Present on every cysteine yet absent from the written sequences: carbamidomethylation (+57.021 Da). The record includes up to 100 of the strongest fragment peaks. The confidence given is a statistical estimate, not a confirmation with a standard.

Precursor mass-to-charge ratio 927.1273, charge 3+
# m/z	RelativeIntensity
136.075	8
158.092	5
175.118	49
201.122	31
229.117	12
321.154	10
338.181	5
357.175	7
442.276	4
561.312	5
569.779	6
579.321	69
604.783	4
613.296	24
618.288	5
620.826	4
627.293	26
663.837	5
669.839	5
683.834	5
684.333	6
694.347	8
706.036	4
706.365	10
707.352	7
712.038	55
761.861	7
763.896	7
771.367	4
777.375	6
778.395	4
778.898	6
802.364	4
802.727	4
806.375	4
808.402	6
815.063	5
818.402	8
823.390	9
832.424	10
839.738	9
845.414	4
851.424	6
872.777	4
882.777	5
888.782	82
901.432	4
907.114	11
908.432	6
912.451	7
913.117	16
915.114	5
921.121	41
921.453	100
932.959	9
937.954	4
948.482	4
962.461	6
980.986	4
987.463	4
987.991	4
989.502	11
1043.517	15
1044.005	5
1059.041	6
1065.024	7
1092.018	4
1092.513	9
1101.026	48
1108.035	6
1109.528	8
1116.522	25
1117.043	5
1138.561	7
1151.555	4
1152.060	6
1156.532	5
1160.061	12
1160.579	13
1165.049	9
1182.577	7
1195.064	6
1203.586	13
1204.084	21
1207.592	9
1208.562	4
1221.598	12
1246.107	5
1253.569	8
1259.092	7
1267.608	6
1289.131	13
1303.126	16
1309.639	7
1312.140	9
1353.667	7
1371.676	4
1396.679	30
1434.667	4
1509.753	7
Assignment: DLQSSDRLSNHISSLFREDQIYR, probability 0.99
Modified residues: none | Precursor error: -3.0 ppm | Matched intensity: 69% | From protein: Glucose-6-phosphate 1-dehydrogenase (G6PD, P11413) | Protein's organism: Homo sapiens | Measured neutral mass: 2778.360 Da | Order taken from the database: S4-R7, S9-N10, S14-R17
What each peak is:
- 136.08: imm. Y
- 158.09: y1-NH3+
- 175.12: y1+
- 201.12: a2+
- 229.12: b2+
- 321.15: y2-NH3+
- 338.18: y2+
- 357.18: b3+
- 561.31: y4-H2O+
- 579.32: y4+
- 618.29: b11-H2O++
- 627.29: b11++
- 663.84: y10++
- 683.83: b12++
- 684.33: b12++ 13C
- 694.35: y5+
- 707.35: y11++
- 761.86: b14-H2O++
- 763.90: y12++
- 802.36: b7+
- 808.40: y20+++
- 818.40: b15-H2O++
- 823.39: y6+
- 832.42: y13++
- 888.78: y22+++
- 921.12: p-H2O+++
- 921.45: p-NH3+++
- 932.96: y15++
- 962.46: y7-NH3+
- 980.99: y16-NH3++
- 989.50: y16++
- 1043.52: b18++
- 1059.04: y17-NH3++
- 1092.02: b19-H2O++
- 1092.51: b19-NH3++
- 1101.03: b19++
- 1109.53: y8-NH3+
- 1116.52: b10+
- 1156.53: b20-NH3++
- 1160.06: y19-NH3++
- 1165.05: b20++
- 1203.59: y20-NH3++
- 1204.08: y20-NH3++ 13C
- 1221.60: b21++
- 1253.57: b11+
- 1267.61: y21-NH3++
- 1303.13: b22++
- 1309.64: y10-NH3+
- 1396.68: y11-NH3+
- 1509.75: y12-NH3+

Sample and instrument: Derived from Homo sapiens. The sample: clinical group: histologically normal; time: fetal; material: testis; extract: basic reversed-phase peptide fractionation; method: basic reversed-phase fractionation, LTQ Orbitrap Elite; fraction: 24. Protease: trypsin. The data were collected using HCD fragmentation.